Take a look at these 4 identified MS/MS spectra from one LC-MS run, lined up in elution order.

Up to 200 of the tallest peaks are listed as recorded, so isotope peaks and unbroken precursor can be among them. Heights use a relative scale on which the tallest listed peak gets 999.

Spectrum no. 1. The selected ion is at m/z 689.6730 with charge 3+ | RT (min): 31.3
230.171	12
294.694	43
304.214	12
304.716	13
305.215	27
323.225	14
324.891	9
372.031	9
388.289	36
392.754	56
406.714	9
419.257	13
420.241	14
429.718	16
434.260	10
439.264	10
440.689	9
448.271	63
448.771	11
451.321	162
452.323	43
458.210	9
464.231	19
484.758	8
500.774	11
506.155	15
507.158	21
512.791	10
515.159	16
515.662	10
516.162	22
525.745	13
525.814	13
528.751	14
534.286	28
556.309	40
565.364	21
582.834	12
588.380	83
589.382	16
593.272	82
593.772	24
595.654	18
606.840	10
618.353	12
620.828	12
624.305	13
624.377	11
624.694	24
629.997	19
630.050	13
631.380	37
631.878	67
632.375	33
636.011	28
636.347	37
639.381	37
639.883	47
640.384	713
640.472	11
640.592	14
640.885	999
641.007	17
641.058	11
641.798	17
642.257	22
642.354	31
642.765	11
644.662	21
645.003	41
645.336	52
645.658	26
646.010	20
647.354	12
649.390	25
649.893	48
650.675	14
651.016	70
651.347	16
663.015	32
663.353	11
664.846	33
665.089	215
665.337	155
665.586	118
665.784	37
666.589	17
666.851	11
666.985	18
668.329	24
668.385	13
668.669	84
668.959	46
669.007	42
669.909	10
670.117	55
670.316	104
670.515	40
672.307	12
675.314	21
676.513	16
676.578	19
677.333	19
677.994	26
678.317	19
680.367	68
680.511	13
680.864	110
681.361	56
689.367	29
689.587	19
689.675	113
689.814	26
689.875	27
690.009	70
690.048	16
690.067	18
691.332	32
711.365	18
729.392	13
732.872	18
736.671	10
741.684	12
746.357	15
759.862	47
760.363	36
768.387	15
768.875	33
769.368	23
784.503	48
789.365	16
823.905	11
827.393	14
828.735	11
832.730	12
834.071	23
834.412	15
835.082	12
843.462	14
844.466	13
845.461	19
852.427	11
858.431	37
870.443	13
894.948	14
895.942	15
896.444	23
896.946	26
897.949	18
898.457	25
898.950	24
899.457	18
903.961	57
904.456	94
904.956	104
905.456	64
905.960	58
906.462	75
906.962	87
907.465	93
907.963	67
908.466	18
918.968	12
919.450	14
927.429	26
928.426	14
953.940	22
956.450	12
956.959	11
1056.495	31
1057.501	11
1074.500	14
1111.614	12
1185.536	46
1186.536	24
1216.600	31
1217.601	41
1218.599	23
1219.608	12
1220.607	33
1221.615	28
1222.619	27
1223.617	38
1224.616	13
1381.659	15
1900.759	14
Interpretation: [+304.2071]-EAHSES[+79.9663]EEPVHK[+304.2071]
P(correct): 99%
Alternative assignments: -
Fragment ions:
- y1, 451.321
- y2, 588.380
- y2²⁺, 294.694
- y4, 784.503
- y4²⁺, 392.754
- b1, 434.260
- b3, 642.354
- b4, 729.392
- b5, 858.431
- b5²⁺, 429.718
- b8²⁺, 642.257
- y5-H2O²⁺, 448.271
- y6-H2O²⁺, 512.791
- y7-H3PO4, 1111.614
- y7-H3PO4²⁺, 556.309
- y8-H3PO4²⁺, 620.828
- y10-H3PO4²⁺, 732.872
- y11-H3PO4²⁺, 768.387
- b6-H3PO4²⁺, 464.231
- b7-H3PO4, 1056.495
- b7-H3PO4²⁺, 528.751
- b8-H3PO4, 1185.536
- b8-H3PO4²⁺, 593.272
- b9-H3PO4²⁺, 641.798
- b10-H3PO4, 1381.659
- b10-H3PO4²⁺, 691.332
- b11-H3PO4²⁺, 759.862
- precursor³⁺, 689.675
- whole tag, 305.215
- y5-H2O²⁺ M+1, 448.771
- y1 M+1, 452.323
- y2 M+1, 589.382
- b8-H3PO4²⁺ M+1, 593.772
- precursor³⁺ M+1, 690.009
- b11-H3PO4²⁺ M+1, 760.363
- b7-H3PO4 M+1, 1057.501
- b8-H3PO4 M+1, 1186.536

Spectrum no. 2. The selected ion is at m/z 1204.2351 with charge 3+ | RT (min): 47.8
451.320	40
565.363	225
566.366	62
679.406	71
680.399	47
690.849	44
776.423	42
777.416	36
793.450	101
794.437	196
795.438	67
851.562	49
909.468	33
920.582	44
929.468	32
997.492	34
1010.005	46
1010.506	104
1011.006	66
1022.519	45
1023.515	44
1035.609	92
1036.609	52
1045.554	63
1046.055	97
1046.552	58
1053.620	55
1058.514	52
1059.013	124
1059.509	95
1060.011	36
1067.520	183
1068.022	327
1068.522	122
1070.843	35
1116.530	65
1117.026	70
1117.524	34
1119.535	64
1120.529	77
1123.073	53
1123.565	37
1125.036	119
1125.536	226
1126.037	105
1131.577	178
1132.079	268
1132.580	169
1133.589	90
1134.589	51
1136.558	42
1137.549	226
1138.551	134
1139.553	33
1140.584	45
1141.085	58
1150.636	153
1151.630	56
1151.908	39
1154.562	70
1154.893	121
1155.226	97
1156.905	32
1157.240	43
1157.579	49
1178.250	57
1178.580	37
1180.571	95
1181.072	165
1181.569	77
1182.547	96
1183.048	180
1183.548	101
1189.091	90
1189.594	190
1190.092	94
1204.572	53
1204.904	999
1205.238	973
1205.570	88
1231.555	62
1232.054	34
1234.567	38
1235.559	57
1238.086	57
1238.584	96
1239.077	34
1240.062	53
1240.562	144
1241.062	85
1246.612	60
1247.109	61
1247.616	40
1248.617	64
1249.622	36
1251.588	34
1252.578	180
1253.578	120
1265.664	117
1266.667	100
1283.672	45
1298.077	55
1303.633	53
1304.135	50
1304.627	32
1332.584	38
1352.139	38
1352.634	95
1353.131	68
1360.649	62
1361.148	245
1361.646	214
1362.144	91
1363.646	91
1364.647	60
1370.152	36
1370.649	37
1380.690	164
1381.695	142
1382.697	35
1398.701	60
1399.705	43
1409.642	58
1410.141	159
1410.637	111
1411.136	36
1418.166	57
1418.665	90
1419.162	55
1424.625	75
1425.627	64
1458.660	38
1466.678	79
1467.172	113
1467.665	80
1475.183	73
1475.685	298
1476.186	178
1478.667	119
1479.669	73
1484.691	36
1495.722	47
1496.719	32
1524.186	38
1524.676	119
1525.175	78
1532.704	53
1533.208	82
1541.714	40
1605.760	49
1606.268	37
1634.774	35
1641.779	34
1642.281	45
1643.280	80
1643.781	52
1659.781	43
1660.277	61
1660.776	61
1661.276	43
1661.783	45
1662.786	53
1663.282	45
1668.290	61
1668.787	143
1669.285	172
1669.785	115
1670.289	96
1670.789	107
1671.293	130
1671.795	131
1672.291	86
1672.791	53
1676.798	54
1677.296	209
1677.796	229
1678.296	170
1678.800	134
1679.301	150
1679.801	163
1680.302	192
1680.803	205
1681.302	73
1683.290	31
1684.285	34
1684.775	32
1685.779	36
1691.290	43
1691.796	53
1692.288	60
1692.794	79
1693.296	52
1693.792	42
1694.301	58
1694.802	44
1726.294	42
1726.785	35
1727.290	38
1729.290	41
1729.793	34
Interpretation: [+304.2071]-NK[+304.2071]S[+79.9663]DDDDNYK[+304.2071]GDDNNDNNNK[+304.2071]
P(correct): 99%
Alternative assignments: -
Fragment ions:
- y1, 451.320
- y2, 565.363
- y3, 679.406
- y4, 793.450
- y6, 1022.519
- y7, 1136.558
- y8, 1251.588
- y12²⁺, 1010.005
- b2, 851.562
- b5, 1248.617
- b6, 1363.646
- b7, 1478.667
- b12²⁺, 1180.571
- b13²⁺, 1238.086
- b15²⁺, 1352.139
- b16²⁺, 1409.642
- b17²⁺, 1466.678
- y4-NH3, 776.423
- y7-NH3, 1119.535
- y8-NH3, 1234.567
- y13-NH3²⁺, 1058.514
- b3-H3PO4, 920.582
- b4-H3PO4, 1035.609
- b5-H3PO4, 1150.636
- b6-H3PO4, 1265.664
- b7-H3PO4, 1380.690
- b7-H3PO4²⁺, 690.849
- b10-H3PO4²⁺, 1045.554
- b12-H3PO4²⁺, 1131.577
- b13-H3PO4²⁺, 1189.091
- b16-H3PO4²⁺, 1360.649
- y2 M+1, 566.366
- y12²⁺ M+1, 1010.506
- y12²⁺ M+2, 1011.006
- y6 M+1, 1023.515
- b4-H3PO4 M+1, 1036.609
- b10-H3PO4²⁺ M+1, 1046.055
- b10-H3PO4²⁺ M+2, 1046.552
- y13-NH3²⁺ M+1, 1059.013
- y13-NH3²⁺ M+2, 1059.509
- y13-NH3²⁺ M+3, 1060.011
- y7-NH3 M+1, 1120.529
- b12-H3PO4²⁺ M+1, 1132.079
- b12-H3PO4²⁺ M+2, 1132.580
- b5-H3PO4 M+1, 1151.630
- b12²⁺ M+1, 1181.072
- b12²⁺ M+2, 1181.569
- b13-H3PO4²⁺ M+1, 1189.594
- b13-H3PO4²⁺ M+2, 1190.092
- b13²⁺ M+1, 1238.584
- b13²⁺ M+2, 1239.077
- b5 M+1, 1249.622
- b6-H3PO4 M+1, 1266.667
- b15²⁺ M+1, 1352.634
- b15²⁺ M+2, 1353.131
- b6 M+1, 1364.647
- b7-H3PO4 M+1, 1381.695
- b7-H3PO4 M+2, 1382.697
- b16²⁺ M+1, 1410.141
- b16²⁺ M+2, 1410.637
- b16²⁺ M+3, 1411.136
- b17²⁺ M+1, 1467.172
- b17²⁺ M+2, 1467.665
- b7 M+1, 1479.669

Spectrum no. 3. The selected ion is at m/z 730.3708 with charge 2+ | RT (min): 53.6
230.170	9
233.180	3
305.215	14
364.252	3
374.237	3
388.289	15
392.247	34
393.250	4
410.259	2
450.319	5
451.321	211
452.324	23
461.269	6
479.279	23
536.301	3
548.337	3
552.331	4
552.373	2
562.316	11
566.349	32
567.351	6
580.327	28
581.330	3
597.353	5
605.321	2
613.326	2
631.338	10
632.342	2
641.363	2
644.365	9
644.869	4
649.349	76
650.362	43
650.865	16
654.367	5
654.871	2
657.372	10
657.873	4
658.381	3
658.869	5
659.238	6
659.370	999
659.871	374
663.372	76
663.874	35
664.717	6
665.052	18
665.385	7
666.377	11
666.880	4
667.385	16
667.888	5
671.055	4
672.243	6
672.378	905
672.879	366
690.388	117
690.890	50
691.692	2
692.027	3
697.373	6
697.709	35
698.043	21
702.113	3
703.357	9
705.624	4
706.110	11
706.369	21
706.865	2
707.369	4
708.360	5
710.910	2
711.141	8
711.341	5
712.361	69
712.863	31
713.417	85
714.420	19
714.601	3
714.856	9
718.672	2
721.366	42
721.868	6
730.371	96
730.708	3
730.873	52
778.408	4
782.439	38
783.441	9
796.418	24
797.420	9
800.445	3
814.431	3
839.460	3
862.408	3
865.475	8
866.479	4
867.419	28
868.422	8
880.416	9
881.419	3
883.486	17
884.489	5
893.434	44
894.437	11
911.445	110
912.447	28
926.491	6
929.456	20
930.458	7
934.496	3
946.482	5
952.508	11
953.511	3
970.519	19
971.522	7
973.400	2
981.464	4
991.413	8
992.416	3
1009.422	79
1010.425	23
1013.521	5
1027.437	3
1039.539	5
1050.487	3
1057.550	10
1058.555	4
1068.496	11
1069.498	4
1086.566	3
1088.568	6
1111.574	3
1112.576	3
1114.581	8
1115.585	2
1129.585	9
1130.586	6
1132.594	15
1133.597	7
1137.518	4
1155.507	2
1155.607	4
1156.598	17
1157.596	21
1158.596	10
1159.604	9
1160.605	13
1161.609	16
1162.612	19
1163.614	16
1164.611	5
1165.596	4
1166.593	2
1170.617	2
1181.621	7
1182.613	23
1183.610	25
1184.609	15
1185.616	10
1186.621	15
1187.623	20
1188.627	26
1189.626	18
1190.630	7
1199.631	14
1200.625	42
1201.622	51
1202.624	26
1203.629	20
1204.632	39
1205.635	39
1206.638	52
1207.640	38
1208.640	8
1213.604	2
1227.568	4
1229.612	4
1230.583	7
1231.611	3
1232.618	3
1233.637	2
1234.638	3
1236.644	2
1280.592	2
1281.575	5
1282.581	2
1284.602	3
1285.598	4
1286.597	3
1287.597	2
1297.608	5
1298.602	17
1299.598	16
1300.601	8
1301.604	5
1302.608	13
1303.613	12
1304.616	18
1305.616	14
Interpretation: [+304.2071]-SSTS[+79.9663]FDK[+304.2071]
P(correct): 98%
Alternative assignments: -
Fragment ions:
- y1, 451.321
- y2, 566.349
- y3, 713.417
- y4, 880.416
- y5, 981.464
- y6, 1068.496
- b1, 392.247
- b2, 479.279
- b3, 580.327
- b6, 1009.422
- y2-H2O, 548.337
- y4-H3PO4, 782.439
- y4-H2O, 862.408
- y5-H3PO4, 883.486
- y6-H3PO4, 970.519
- y6-H2O, 1050.487
- b2-H2O, 461.269
- b3-H2O, 562.316
- b4-H3PO4, 649.349
- b5-H3PO4, 796.418
- b6-H3PO4, 911.445
- b6-H2O, 991.413
- a1, 364.252
- a3, 552.331
- precursor-H2O²⁺, 721.366
- precursor²⁺, 730.371
- whole tag, 305.215
- b1 M+1, 393.250
- y1 M+1, 452.324
- y2 M+1, 567.351
- b3 M+1, 581.330
- y3 M+1, 714.420
- precursor-H2O²⁺ M+1, 721.868
- precursor²⁺ M+1, 730.873
- y4-H3PO4 M+1, 783.441
- b5-H3PO4 M+1, 797.420
- y4 M+1, 881.419
- y5-H3PO4 M+1, 884.489
- b6-H3PO4 M+1, 912.447
- y6-H3PO4 M+1, 971.522
- b6-H2O M+1, 992.416
- b6 M+1, 1010.425
- y6 M+1, 1069.498

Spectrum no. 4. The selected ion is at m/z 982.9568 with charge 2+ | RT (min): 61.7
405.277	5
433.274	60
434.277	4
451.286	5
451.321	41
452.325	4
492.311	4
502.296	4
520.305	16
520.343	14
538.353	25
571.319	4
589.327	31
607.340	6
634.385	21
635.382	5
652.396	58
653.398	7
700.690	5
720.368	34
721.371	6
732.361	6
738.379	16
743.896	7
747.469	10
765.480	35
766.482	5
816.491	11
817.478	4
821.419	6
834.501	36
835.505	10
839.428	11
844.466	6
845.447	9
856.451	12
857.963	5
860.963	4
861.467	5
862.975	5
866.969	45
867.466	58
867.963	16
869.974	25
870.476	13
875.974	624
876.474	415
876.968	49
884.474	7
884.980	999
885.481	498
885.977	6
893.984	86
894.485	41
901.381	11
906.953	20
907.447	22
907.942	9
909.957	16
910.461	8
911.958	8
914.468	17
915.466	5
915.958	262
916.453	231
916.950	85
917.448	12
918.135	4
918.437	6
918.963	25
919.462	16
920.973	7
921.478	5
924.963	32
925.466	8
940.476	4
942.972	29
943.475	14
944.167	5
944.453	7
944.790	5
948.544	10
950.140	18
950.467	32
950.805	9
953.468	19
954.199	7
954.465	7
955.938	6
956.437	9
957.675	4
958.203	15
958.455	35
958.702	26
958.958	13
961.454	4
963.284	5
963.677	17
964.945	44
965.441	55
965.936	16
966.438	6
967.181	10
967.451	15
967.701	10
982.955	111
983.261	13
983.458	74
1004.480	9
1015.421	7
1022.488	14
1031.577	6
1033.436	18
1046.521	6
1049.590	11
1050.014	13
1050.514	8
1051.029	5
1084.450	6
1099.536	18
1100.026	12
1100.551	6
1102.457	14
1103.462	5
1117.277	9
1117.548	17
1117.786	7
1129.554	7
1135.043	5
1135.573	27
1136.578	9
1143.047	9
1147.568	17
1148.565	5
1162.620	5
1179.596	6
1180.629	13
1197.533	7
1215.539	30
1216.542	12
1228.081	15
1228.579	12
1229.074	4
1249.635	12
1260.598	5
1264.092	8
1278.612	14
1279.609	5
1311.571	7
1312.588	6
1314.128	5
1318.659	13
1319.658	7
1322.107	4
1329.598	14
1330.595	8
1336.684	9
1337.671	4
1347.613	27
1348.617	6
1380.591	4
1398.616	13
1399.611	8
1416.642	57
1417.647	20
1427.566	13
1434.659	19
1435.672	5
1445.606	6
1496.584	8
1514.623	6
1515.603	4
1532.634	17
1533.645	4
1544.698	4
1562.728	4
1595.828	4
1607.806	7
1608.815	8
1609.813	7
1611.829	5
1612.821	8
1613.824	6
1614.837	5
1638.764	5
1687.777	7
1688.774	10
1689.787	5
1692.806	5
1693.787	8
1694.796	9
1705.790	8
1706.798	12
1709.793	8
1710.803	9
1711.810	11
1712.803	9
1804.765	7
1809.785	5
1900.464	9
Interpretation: [+304.2071]-QSS[+79.9663]MTNS[+79.9663]INSK[+304.2071]
P(correct): 95%
Alternative assignments: -
Fragment ions:
- y1, 451.321
- y2, 538.353
- y3, 652.396
- y4, 765.480
- y6, 1046.521
- y7, 1147.568
- y8, 1278.612
- y9, 1445.606
- y10, 1532.634
- b1, 433.274
- b2, 520.305
- b6, 1033.436
- b9, 1427.566
- y2-H2O, 520.343
- y3-H2O, 634.385
- y4-H2O, 747.469
- y5-H3PO4, 834.501
- y5-H2O, 914.468
- y6-H3PO4, 948.544
- y7-H3PO4, 1049.590
- y7-H2O, 1129.554
- y8-H3PO4, 1180.629
- y8-H2O, 1260.598
- y10-H3PO4, 1434.659
- y10-NH3, 1515.603
- b2-H2O, 502.296
- b3-H3PO4, 589.327
- b4-H3PO4, 720.368
- b5-H3PO4, 821.419
- b5-H2O, 901.381
- b6-H2O, 1015.421
- b7-H3PO4, 1102.457
- b8-H3PO4, 1215.539
- b10-H2O, 1496.584
- a1, 405.277
- a2, 492.311
- precursor²⁺, 982.955
- b1 M+1, 434.277
- y1 M+1, 452.325
- y3 M+1, 653.398
- b4-H3PO4 M+1, 721.371
- y4 M+1, 766.482
- y5-H3PO4 M+1, 835.505
- y5-H2O M+1, 915.466
- precursor²⁺ M+1, 983.458
- b7-H3PO4 M+1, 1103.462
- y7 M+1, 1148.565
- b8-H3PO4 M+1, 1216.542
- y8 M+1, 1279.609
- y10-H3PO4 M+1, 1435.672
- y10 M+1, 1533.645

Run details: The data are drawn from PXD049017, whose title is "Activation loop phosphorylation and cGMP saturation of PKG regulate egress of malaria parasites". The analysed material came from Plasmodium falciparum 3D7. Sample details: strain: 3D7; material: schizonts; treatment: compound 2 for 2 h then washout for 15 min; extract: phosphopeptides (SMOAC TiO2 and Fe-NTA), high pH reversed-phase fraction; tmt mix: PKG-GFP control, pkg T695A and pkg T695E lines (rapamycin treated), 3 biological x 2 technical replicates; fraction: 4. Digestion of the proteins employed trypsin. How were the spectra acquired? On Orbitrap Eclipse, using CID.